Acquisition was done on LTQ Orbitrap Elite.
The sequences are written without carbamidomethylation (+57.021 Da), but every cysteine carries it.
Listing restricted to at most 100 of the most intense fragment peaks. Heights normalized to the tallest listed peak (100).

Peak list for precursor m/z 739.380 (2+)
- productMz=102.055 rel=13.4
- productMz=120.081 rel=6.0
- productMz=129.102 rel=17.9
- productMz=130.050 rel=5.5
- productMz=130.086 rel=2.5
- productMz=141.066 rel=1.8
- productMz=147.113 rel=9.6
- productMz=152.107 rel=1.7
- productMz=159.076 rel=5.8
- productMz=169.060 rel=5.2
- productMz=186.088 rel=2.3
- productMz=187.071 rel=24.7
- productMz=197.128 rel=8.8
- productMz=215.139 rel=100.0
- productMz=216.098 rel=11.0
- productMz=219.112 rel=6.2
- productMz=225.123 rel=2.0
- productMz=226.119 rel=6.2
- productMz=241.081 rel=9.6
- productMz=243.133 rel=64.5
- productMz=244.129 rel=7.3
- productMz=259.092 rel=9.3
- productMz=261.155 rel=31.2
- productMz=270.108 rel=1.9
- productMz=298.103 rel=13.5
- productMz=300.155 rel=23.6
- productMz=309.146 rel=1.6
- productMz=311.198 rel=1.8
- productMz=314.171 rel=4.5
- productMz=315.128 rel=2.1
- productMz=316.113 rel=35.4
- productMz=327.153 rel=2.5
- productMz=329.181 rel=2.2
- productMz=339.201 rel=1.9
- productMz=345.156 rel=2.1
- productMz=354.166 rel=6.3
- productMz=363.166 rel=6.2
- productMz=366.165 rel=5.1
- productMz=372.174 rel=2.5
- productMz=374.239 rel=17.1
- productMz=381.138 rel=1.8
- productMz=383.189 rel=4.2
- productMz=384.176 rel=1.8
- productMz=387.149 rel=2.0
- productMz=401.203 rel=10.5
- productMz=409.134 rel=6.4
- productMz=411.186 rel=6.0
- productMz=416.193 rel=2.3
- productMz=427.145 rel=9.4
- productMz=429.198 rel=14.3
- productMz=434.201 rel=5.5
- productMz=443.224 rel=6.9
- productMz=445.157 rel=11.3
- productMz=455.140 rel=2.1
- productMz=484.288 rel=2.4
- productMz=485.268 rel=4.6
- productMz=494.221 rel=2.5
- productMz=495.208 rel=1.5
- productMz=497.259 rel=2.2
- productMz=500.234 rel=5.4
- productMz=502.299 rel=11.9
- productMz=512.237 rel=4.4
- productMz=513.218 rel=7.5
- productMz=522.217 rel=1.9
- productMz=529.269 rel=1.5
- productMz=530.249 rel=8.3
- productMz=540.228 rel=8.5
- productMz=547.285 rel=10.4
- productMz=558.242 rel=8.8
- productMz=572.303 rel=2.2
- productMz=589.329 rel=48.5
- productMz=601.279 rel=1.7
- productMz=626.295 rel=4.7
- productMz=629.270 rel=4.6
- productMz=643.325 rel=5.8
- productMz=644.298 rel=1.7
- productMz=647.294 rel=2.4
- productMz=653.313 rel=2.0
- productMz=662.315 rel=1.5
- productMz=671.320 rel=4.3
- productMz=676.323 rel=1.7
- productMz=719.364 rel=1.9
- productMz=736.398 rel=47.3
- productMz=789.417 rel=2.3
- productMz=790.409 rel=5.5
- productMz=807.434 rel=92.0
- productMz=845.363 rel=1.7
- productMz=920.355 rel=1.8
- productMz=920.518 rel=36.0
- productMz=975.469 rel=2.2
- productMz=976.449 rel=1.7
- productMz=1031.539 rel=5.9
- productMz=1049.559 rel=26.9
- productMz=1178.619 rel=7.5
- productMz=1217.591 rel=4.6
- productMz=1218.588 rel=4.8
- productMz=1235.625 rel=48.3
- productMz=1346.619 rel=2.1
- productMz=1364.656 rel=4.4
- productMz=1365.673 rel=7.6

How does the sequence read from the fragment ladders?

The precursor sits at m/z 739.380 with charge 2+, so the neutral mass is 1476.745 Da.

y series, read from the C-terminus, starting from water plus a proton (19.018):
y1 147.113: +128.095 = K
y2 261.155: +114.042 = N
y3 374.239: +113.084 = L/I
y4 502.299: +128.060 = Q
y5 589.329: +87.030 = S
y6 736.398: +147.069 = F
y7 807.434: +71.036 = A
y8 920.518: +113.084 = L/I
y9 1049.559: +129.041 = E
y ion 1235.625: +186.066 = a gap that fits W, or A + D, or E + G (order open)
y ion 1364.656: +129.031 = E
Beyond the last y ion, up to the whole peptide (MH+): 113.10 = L/I

Take a proton (1.007) as the start and read the b series from the N-terminus:
b2 243.133: +242.126 = a gap that fits E + L/I, or K + N (order open)
b3 300.155: +57.022 = G
b4 429.198: +129.043 = a mass that would fit E
b5 558.242: +129.044 = E
b6 671.320: +113.078 = L/I

Combined: LEG<129.043>ELAFSQLNK. These steps give only the mass of each gap. Each L may be isoleucine.

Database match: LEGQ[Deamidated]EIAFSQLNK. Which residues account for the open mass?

129.043: Q[Deamidated], 129.043 by calculation
Its calculated mass is 1476.746 Da, and the precursor gives 1476.745.

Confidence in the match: secure
Peak assignments: a2 215.14, y7 807.43, b2 243.13, y5 589.33, y11 1235.63, y6 736.40, y8 920.52, EGQ[Deamidated] internal 316.11, y2 261.16, y9 1049.56, EG internal 187.07, b3 300.16, y1-H2O 129.10, y3 374.24, b4 429.20, EGQ[Deamidated]-H2O internal 298.10, imm(E) 102.06, y4 502.30, EGQ[Deamidated]E internal 445.16, SQ internal 216.10, a4 401.20, Q[Deamidated]E-H2O internal 241.08, y1 147.11, Q[Deamidated]E internal 259.09, b5 558.24, b5-H2O 540.23, a5 530.25, y2-NH3 244.13, SQLN internal 443.22, Q[Deamidated]EI-H2O internal 354.17, FSQ internal 363.17, AF internal 219.11, imm(F) 120.08, b4-H2O 411.19, EG-CO internal 159.08, a6 643.33, y7-NH3 790.41, AFSQ internal 434.20, EG-H2O internal 169.06, y11-NH3 1218.59, y4-NH3 485.27, EIA internal 314.17, y12 1364.66, b6 671.32, Q[Deamidated]EI internal 372.17, y1-NH3 130.09, y4-H2O 484.29, y7-H2O 789.42, SQL internal 329.18, y5-NH3 572.30, FSQ-H2O internal 345.16, b6-H2O 653.31, b2-H2O 225.12, y6-NH3 719.36